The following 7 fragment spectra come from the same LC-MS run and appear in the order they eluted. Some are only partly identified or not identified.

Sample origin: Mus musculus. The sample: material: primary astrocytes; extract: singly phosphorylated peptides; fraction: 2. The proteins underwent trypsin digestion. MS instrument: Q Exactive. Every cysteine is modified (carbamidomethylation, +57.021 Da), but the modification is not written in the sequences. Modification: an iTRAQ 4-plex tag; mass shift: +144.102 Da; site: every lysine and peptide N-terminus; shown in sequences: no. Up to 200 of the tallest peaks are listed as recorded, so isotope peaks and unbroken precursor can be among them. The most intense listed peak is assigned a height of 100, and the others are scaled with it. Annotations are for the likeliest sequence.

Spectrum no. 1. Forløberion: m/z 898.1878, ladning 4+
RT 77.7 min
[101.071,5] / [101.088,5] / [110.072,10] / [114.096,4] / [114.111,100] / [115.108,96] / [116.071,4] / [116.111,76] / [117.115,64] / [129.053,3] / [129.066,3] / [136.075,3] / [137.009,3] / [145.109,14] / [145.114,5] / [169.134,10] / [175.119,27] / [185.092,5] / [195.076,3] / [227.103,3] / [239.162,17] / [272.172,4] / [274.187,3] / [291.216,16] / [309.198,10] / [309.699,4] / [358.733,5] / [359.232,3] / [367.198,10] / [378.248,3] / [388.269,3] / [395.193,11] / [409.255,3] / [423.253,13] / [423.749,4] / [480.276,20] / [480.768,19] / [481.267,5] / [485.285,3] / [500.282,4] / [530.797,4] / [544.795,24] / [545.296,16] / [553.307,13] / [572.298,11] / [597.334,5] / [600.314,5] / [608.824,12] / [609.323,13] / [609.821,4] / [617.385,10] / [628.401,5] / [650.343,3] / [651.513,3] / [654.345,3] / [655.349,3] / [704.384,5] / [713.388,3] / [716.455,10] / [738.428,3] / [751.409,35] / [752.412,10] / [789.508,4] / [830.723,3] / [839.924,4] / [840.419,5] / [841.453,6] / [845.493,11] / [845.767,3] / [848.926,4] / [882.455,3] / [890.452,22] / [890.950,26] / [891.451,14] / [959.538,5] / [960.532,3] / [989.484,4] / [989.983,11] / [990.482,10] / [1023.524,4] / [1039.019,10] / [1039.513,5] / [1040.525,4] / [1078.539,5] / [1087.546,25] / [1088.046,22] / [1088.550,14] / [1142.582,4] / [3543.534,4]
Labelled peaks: -
Interpretation: not identified
Neutral mass: 3588.722 Da

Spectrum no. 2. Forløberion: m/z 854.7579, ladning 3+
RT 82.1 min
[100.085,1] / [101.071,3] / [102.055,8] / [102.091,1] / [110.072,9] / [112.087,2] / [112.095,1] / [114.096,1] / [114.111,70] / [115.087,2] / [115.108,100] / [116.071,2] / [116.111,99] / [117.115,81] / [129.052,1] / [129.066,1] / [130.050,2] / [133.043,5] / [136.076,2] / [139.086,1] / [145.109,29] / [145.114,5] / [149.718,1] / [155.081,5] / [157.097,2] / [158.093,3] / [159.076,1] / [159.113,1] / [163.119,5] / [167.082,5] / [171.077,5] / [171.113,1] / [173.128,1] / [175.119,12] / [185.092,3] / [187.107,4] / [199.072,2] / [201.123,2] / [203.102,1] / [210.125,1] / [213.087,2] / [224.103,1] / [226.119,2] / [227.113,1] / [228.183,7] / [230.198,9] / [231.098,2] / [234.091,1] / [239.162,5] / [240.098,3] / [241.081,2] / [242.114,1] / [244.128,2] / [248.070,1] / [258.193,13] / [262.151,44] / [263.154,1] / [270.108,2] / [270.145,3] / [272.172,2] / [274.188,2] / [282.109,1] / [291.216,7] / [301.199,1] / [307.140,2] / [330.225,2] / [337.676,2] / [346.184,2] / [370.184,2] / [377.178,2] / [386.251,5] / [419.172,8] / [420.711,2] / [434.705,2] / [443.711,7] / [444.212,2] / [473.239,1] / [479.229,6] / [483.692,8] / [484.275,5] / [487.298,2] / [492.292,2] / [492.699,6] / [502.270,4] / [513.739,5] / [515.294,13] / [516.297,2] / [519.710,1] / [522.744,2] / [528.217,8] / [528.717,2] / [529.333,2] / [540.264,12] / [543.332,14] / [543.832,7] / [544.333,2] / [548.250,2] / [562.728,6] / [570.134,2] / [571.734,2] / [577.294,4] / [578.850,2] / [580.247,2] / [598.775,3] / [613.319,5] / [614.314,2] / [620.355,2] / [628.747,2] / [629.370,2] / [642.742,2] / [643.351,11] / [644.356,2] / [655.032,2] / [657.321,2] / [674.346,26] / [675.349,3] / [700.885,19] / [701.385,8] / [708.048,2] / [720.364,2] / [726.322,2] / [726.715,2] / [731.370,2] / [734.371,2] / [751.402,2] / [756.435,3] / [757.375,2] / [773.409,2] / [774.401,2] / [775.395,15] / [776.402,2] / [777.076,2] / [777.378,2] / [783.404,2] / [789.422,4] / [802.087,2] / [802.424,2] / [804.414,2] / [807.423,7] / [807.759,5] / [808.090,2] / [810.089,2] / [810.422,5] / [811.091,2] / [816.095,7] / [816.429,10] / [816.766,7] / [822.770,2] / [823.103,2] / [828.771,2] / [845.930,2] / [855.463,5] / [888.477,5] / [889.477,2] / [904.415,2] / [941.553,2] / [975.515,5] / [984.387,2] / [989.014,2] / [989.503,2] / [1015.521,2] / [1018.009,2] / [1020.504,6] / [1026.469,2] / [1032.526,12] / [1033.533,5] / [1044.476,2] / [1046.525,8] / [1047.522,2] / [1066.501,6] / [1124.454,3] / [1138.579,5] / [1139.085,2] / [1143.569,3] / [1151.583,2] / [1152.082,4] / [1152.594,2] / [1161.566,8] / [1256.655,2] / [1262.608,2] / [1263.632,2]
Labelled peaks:
| m/z | ion |
|---|---|
| 101.071 | imm. Q |
| 102.055 | imm. E |
| 114.111 | reporter ion |
| 115.108 | reporter ion |
| 116.111 | reporter ion |
| 117.115 | reporter ion |
| 145.109 | cleaved tag |
| 187.107 | y2-H2O |
| 230.198 | a1 |
| 258.193 | b1 |
| 386.251 | b2 |
| 487.298 | a3 |
| 515.294 | b3 |
| 516.297 | b3+i |
| 543.332 | b7^2 |
| 543.832 | b7^2+i |
| 544.333 | b7^2+2i |
| 578.850 | b8^2 |
| 643.351 | b4 |
| 644.356 | b4+i |
| 700.885 | b10^2 |
| 701.385 | b10^2+i |
| 756.435 | b5 |
| 807.423 | b13-H3PO4^2 |
Interpretation: LQEQLGKAEDGSS(+79.97)SKEGTSV 25%; else LQEQLGKAEDGS(+79.97)SSKEGTSV 15%; else LQEQLGKAEDGSSSKEGTS(+79.97)V 10%; else LQEQLGKAEDGSSS(+79.97)KEGTSV 10%
Neutral mass: 2561.252 Da

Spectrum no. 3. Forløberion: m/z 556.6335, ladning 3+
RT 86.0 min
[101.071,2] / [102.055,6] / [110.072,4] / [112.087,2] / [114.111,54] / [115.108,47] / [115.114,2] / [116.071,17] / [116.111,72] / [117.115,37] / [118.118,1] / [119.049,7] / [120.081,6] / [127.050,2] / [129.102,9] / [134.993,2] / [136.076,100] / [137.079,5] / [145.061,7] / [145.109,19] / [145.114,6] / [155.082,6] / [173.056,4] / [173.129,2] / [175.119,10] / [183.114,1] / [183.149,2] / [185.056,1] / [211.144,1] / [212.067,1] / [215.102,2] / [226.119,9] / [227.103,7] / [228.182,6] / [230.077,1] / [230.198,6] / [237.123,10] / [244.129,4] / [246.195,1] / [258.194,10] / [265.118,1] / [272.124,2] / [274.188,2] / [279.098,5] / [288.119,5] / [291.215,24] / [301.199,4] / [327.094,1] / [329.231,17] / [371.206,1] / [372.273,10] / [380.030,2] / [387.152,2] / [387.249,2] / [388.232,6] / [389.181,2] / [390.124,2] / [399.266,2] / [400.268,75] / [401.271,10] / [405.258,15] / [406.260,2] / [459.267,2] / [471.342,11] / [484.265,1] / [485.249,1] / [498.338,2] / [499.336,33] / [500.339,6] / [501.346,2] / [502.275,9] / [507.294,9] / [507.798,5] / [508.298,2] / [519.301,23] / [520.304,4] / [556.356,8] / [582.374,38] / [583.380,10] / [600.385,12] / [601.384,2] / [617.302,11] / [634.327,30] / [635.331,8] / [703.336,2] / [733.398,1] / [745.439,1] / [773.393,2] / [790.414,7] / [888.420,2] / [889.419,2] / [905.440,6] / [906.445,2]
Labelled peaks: -
Interpretation: not identified
Neutral mass: 1666.879 Da

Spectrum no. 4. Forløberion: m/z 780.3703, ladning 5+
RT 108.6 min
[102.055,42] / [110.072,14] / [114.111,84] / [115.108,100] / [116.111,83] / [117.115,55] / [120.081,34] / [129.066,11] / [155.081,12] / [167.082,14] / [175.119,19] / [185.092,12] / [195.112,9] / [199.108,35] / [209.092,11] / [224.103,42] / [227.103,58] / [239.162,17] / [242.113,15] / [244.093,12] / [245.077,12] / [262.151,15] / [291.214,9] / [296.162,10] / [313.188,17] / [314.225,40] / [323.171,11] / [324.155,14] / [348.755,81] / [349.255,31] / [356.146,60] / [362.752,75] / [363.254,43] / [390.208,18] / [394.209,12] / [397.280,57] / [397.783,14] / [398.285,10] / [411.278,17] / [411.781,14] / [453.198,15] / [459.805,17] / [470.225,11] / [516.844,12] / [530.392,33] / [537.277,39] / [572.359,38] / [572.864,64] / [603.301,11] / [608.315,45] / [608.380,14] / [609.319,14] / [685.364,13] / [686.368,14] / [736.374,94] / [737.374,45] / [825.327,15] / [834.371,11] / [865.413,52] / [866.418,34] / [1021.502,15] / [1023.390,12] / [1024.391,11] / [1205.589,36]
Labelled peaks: -
Interpretation: unidentified
Neutral mass: 3896.815 Da

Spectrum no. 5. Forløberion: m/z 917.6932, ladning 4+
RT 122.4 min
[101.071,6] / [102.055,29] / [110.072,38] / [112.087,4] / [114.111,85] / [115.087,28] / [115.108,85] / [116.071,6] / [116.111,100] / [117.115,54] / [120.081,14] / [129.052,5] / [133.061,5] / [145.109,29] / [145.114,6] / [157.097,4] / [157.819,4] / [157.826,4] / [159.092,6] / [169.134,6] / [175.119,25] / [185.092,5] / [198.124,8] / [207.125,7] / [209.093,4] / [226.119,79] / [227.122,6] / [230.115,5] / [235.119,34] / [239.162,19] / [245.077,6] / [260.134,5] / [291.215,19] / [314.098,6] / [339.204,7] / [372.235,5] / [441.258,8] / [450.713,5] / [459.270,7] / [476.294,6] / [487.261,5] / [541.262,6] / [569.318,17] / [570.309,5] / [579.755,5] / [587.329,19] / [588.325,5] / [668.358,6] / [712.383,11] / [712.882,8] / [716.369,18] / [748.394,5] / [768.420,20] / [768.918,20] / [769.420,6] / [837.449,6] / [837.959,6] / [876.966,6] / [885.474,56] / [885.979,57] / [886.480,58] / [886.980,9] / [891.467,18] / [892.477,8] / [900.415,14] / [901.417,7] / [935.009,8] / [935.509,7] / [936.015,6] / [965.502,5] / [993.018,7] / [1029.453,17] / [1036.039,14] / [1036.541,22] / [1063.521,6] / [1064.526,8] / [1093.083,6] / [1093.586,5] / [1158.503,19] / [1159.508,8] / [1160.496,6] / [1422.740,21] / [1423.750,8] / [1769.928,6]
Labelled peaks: -
Interpretation: unknown
Neutral mass: 3666.744 Da

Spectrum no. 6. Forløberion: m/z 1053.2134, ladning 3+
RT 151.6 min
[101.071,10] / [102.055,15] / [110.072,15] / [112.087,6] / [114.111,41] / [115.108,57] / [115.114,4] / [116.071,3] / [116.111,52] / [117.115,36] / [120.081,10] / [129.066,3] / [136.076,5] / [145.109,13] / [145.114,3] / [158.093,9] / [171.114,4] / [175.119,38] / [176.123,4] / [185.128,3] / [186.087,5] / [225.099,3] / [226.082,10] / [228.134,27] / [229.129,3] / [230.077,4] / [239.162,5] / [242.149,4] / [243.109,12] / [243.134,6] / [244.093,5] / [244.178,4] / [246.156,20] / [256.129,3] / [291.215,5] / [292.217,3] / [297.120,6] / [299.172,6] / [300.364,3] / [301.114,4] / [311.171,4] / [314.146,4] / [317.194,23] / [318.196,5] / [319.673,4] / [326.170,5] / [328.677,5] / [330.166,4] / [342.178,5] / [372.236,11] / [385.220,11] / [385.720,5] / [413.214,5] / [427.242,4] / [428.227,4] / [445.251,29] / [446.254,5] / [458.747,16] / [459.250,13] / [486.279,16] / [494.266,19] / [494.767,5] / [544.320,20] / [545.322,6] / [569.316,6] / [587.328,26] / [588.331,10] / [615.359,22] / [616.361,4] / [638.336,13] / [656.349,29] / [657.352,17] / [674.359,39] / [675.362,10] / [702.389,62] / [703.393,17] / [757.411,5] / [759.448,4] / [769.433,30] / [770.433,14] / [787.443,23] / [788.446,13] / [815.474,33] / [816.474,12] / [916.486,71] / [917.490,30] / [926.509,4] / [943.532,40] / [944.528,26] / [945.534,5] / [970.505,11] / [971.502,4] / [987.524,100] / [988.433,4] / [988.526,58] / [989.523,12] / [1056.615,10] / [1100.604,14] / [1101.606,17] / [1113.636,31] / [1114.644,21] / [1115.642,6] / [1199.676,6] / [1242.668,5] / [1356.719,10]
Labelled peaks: -
Interpretation: no reliable match
Neutral mass: 3156.618 Da
Seems to contain ions of: VQNTSLEAIVQNASSDNQGIQLSAVQAAR, 3+, precursor 1052.88. Ions: y1 175.119, y2 246.156, y3 317.194, b2 372.236, y4 445.251, b3 486.279, y5 544.320, b4 587.328, y6 615.359, b5 674.359, y7 702.389, b6 787.443, y8 815.474, b7 916.486, y9 943.532, b8 987.524, y10 1056.615, b9 1100.604, y11 1113.636, b10 1199.676

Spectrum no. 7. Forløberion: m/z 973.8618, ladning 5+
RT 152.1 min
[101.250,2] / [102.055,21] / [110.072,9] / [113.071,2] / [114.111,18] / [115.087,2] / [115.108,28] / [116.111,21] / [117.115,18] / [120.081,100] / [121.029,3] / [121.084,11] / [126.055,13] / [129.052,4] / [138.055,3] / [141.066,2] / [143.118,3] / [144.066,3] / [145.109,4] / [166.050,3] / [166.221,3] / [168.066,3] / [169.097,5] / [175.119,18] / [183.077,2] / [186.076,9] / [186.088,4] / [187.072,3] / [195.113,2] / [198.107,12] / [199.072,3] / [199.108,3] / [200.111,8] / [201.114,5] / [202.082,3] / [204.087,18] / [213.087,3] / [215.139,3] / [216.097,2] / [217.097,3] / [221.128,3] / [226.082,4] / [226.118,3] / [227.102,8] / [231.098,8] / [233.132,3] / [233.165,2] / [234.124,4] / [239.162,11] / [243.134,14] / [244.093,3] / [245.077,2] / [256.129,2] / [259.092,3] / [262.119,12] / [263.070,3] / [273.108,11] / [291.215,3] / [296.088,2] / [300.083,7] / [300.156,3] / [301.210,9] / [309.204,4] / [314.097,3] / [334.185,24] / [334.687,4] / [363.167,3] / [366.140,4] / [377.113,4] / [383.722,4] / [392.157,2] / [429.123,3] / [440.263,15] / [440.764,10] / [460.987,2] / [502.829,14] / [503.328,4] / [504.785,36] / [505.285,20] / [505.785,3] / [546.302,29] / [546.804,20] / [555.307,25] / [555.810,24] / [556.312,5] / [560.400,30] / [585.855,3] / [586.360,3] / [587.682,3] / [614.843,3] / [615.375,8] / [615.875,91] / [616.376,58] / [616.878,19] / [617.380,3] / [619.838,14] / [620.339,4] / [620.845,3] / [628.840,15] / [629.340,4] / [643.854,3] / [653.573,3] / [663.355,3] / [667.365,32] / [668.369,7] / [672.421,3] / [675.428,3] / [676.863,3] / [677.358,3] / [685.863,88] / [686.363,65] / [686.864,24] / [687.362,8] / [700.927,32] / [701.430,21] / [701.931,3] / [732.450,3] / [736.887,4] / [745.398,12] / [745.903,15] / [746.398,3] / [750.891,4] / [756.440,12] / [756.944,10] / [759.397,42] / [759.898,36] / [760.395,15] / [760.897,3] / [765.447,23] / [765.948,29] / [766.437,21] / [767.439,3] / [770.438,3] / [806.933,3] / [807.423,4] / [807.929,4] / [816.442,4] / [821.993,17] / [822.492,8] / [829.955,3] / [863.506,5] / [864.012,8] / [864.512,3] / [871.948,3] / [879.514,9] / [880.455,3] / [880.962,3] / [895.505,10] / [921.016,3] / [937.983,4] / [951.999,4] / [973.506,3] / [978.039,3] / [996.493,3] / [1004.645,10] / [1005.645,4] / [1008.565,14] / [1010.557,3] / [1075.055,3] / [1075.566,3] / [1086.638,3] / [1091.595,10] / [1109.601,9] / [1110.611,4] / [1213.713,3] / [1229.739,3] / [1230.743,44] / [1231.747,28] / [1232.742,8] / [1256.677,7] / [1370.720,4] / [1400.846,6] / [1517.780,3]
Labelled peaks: -
Interpretation: no reliable match
Neutral mass: 4864.273 Da